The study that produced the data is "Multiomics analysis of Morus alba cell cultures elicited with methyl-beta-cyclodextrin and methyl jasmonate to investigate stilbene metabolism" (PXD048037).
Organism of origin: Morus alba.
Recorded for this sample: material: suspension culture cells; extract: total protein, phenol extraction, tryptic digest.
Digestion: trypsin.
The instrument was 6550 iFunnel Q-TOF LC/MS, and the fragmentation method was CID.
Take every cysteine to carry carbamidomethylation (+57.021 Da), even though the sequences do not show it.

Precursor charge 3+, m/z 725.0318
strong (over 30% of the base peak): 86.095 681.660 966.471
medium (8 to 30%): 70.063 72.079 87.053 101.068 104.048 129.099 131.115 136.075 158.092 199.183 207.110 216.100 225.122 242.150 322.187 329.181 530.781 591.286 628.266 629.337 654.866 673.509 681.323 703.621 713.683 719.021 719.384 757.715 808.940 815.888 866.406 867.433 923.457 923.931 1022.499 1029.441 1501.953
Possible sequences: no reliable match
Neutral mass: 2172.074 Da